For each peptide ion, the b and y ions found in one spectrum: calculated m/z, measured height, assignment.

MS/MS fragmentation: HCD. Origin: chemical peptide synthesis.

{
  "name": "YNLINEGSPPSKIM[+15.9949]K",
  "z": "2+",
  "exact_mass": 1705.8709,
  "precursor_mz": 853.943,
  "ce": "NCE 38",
  "mz": [147.1128, 278.1135, 294.1482, 391.1976, 407.2323, 504.2816, 535.3272, 719.4120, 816.4648, 903.4968, 960.5182, 1203.6038],
  "RelativeIntensity": [3, 100, 6, 27, 3, 1, 2, 4, 20, 1, 3, 3],
  "ann": ["y1", "b2", "y2", "b3", "y3", "b4", "y4", "y6", "y7", "y8", "y9", "y11"]
}

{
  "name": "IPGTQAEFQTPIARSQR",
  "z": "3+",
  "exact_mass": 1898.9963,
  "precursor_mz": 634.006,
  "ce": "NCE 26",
  "mz": [175.1190, 211.1441, 268.1656, 369.2133, 390.2096, 414.2459, 464.7698, 497.2718, 528.7991, 568.3090, 602.3333, 666.8546, 697.3515, 702.3731, 766.4024, 799.4203, 816.9263, 845.4370, 893.9634],
  "RelativeIntensity": [6, 12, 4, 4, 2, 2, 2, 3, 3, 3, 18, 25, 2, 50, 34, 3, 22, 100, 57],
  "ann": ["y1", "b2", "b3", "b4", "y3", "y7++", "y8++", "b5", "y9++", "b6", "y10++", "y11++", "b7", "y12++", "y13++", "b15++", "y14++", "y15++", "y16++"]
}

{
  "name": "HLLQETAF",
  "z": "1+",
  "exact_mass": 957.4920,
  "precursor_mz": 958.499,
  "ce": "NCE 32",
  "mz": [251.1503, 364.2343, 492.2929, 595.2722, 621.3355, 708.3563, 722.3832, 793.4203],
  "RelativeIntensity": [100, 41, 38, 6, 37, 10, 17, 30],
  "ann": ["b2", "b3", "b4", "y5", "b5", "y6", "b6", "b7"]
}

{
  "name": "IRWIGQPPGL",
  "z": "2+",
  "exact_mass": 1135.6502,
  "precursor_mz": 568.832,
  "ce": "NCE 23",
  "mz": [132.1019, 270.1924, 286.1761, 377.7216, 383.2289, 426.2480, 456.2718, 474.7743, 503.2851, 511.2875, 512.2903, 569.3558, 626.3773, 681.3930, 754.4359, 851.4886, 867.4723, 1005.5629, 1023.5734],
  "RelativeIntensity": [1, 2, 5, 4, 98, 9, 1, 2, 5, 1, 1, 16, 2, 1, 100, 3, 2, 2, 1],
  "ann": ["y1", "b2", "y3", "b6++", "y4", "b7++", "b3", "b8++", "b9++", "y5", "y9++", "b4", "b5", "y7", "b6", "b7", "y8", "b9", "y9"]
}

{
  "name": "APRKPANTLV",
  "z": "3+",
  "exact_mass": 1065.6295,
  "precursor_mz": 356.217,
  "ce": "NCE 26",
  "mz": [118.0863, 169.0972, 231.1703, 311.1952, 325.1983, 332.2180, 368.2166, 418.7405, 475.2825, 621.3831, 735.4260],
  "RelativeIntensity": [100, 6, 3, 14, 4, 5, 55, 71, 63, 11, 16],
  "ann": ["y1", "b2", "y2", "b6++", "b3", "y3", "b7++", "b8++", "b9++", "b6", "b7"]
}

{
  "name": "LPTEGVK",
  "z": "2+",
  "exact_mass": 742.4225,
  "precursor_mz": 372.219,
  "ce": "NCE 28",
  "mz": [147.1128, 211.1441, 303.2027, 312.1918, 315.6765, 432.2453, 533.2930, 630.3457],
  "RelativeIntensity": [6, 4, 5, 1, 100, 5, 28, 70],
  "ann": ["y1", "b2", "y3", "b3", "y6++", "y4", "y5", "y6"]
}

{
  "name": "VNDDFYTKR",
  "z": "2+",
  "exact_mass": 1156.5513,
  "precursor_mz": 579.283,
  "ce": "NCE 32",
  "mz": [175.1190, 214.1186, 284.1661, 303.2139, 329.1456, 357.7003, 404.2616, 415.2138, 444.1725, 472.7273, 529.7487, 567.3250, 591.2409, 714.3933, 829.4203, 944.4472, 1058.4901],
  "RelativeIntensity": [31, 34, 1, 10, 11, 9, 27, 16, 10, 22, 90, 56, 1, 68, 52, 100, 58],
  "ann": ["y1", "b2", "y4++", "y2", "b3", "y5++", "y3", "y6++", "b4", "y7++", "y8++", "y4", "b5", "y5", "y6", "y7", "y8"]
}

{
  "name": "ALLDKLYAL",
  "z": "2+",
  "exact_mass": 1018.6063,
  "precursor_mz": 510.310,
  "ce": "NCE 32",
  "mz": [132.1019, 185.1284, 203.1390, 298.2125, 366.2024, 413.2395, 418.2498, 474.7919, 479.2864, 541.3344, 607.3813, 654.4185, 722.4083, 817.4818, 835.4924, 888.5189, 948.5764],
  "RelativeIntensity": [64, 100, 37, 8, 5, 8, 4, 1, 5, 16, 21, 28, 57, 33, 73, 14, 2],
  "ann": ["y1", "b2", "y2", "b3", "y3", "b4", "y7++", "y8++", "y4", "b5", "y5", "b6", "y6", "b7", "y7", "b8", "y8"]
}

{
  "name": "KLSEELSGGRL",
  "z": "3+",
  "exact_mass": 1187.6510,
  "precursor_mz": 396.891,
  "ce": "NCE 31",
  "mz": [242.1863, 245.1426, 345.2245, 402.2459, 458.2609, 489.2780, 587.3035, 602.3621, 700.3876],
  "RelativeIntensity": [6, 8, 8, 57, 11, 100, 25, 8, 5],
  "ann": ["b2", "y5++", "y3", "y4", "b4", "y5", "b5", "y6", "b6"]
}

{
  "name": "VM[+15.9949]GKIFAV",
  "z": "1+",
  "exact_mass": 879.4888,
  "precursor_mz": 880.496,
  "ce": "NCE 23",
  "mz": [247.1111, 432.2275, 545.3116, 634.3923, 692.3800, 763.4171, 781.4277],
  "RelativeIntensity": [14, 42, 92, 25, 78, 100, 7],
  "ann": ["b2", "b4", "b5", "y6", "b6", "b7", "y7"]
}

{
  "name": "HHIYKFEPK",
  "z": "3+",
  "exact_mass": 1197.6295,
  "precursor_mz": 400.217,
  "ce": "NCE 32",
  "mz": [138.0662, 147.1128, 194.6082, 244.1656, 260.6419, 275.1251, 324.6894, 340.1874, 373.2082, 388.2092, 406.2211, 413.7216, 462.7631, 478.2429, 520.2766, 526.7692, 531.2925, 551.2725, 648.3715, 679.3674, 811.4349, 826.4359, 924.5189, 955.4785],
  "RelativeIntensity": [3, 22, 1, 100, 1, 69, 1, 1, 3, 29, 2, 4, 1, 4, 16, 1, 3, 12, 8, 2, 4, 1, 1, 1],
  "ann": ["b2++", "y1", "b3++", "y2", "y4++", "b2", "y5++", "b5++", "y3", "b3", "y6++", "b6++", "y7++", "b7++", "y4", "b8++", "y8++", "b4", "y5", "b5", "y6", "b6", "y7", "b7"]
}

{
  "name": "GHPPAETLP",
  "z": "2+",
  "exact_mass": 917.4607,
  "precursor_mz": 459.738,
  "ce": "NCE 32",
  "mz": [116.0706, 195.0876, 229.1547, 292.1404, 389.1932, 459.2449, 460.2303, 589.2729, 690.3206, 803.4046],
  "RelativeIntensity": [100, 7, 5, 5, 2, 5, 6, 10, 23, 13],
  "ann": ["y1", "b2", "y2", "b3", "b4", "y4", "b5", "b6", "b7", "b8"]
}

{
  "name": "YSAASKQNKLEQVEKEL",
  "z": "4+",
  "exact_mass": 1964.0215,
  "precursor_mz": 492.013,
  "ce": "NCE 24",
  "mz": [132.1019, 251.1026, 261.1445, 304.6556, 309.1789, 322.1397, 373.2082, 389.2395, 393.1768, 407.5472, 425.7063, 437.7295, 450.2334, 453.2489, 483.2562, 494.2715, 495.9472, 518.2820, 524.9579, 548.6370, 572.3160, 601.3267, 610.8171, 611.9829, 615.3405, 617.3505, 674.8464, 679.3698, 743.4172, 745.4091, 786.9332, 788.9019, 822.4518, 874.4517, 987.5357],
  "RelativeIntensity": [6, 17, 1, 1, 1, 1, 1, 2, 1, 1, 1, 1, 1, 1, 5, 1, 1, 5, 5, 17, 82, 100, 1, 2, 2, 3, 1, 2, 1, 1, 2, 1, 1, 1, 1],
  "ann": ["y1", "b2", "y2", "b6++", "y5++", "b3", "y6++", "y3", "b4", "b11+++", "b8++", "y7++", "b12+++", "y11+++", "b13+++", "y8++", "y12+++", "y4", "y13+++", "y14+++", "y15+++", "y16+++", "b11++", "b16+++", "y10++", "y5", "b12++", "y11++", "y12++", "y6", "y13++", "b14++", "y14++", "y7", "y8"]
}

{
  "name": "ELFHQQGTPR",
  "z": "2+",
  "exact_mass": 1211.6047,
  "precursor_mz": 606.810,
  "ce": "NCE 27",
  "mz": [175.1190, 243.1339, 272.1717, 373.2194, 412.2121, 430.2408, 485.7463, 527.2612, 542.2883, 558.2994, 655.3198, 686.3580, 783.3784, 823.4169, 941.4476, 970.4854],
  "RelativeIntensity": [17, 23, 25, 6, 86, 31, 96, 22, 25, 55, 14, 100, 11, 58, 10, 31],
  "ann": ["y1", "b2", "y2", "y3", "y7++", "y4", "y8++", "b4", "y9++", "y5", "b5", "y6", "b6", "y7", "b8", "y8"]
}